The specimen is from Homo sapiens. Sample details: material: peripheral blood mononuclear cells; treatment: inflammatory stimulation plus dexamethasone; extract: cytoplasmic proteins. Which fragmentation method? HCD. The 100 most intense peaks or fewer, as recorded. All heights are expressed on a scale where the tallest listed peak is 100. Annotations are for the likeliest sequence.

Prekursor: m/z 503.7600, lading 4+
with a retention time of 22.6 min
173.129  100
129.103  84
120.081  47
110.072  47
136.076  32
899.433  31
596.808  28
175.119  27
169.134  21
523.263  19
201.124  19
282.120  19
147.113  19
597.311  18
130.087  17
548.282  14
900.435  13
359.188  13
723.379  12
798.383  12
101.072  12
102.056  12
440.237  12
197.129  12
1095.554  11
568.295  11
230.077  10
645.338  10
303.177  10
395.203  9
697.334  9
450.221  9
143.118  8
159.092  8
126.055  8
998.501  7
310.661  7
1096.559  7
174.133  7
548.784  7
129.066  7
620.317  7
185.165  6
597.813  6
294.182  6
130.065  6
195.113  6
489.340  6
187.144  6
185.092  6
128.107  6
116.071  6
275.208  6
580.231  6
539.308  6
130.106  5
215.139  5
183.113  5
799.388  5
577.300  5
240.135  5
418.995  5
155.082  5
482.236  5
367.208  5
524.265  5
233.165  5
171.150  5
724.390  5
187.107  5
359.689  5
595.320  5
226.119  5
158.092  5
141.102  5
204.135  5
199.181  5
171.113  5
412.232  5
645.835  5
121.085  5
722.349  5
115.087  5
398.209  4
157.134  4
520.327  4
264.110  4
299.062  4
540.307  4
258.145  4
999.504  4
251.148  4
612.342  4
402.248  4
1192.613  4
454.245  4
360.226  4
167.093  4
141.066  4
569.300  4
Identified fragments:
m/z 175.12: y1
m/z 303.18: y3
m/z 440.24: y4
m/z 568.30: y5
m/z 697.33: y6
m/z 798.38: y7
m/z 899.43: y8
m/z 450.22: y8(2+)
m/z 998.50: y9
m/z 1095.55: y10
m/z 548.28: y10(2+)
m/z 1192.61: y11
m/z 596.81: y11(2+)
m/z 398.21: y11(3+)
m/z 645.34: y12(2+)
m/z 201.12: b2
m/z 482.24: b5
m/z 595.32: b6
m/z 723.38: b7
m/z 158.09: y1-17
m/z 183.11: b2-18
m/z 173.13: a2
m/z 240.14: internal-LSG-18
m/z 258.15: internal-LSG
m/z 264.11: internal-SGH-18
m/z 282.12: internal-SGH
m/z 294.18: internal-PPV
m/z 395.20: internal-LSGH
m/z 101.07: Imm-Q
m/z 102.06: Imm-E
m/z 110.07: Imm-H
m/z 174.13: a2 isotope
m/z 548.78: y10(2+) isotope
m/z 569.30: y5 isotope
m/z 597.31: y11(2+) isotope
m/z 597.81: y11(2+) 2nd isotope
m/z 645.84: y12(2+) isotope
m/z 799.39: y7 isotope
m/z 900.44: y8 isotope
m/z 999.50: y9 isotope
m/z 1096.56: y10 isotope
What it could be:
- SLSGHLQPPPVTTEQHGAR [fairly high, 90%]
Modified residues: none | Molecular formula: C86H138N28O28 | Calculated mass: 2011.0235 Da | Backbone bonds with an ion: 14 of 18 | Protein: Tapasin (TAPBP, O15533) | Protein's organism: Homo sapiens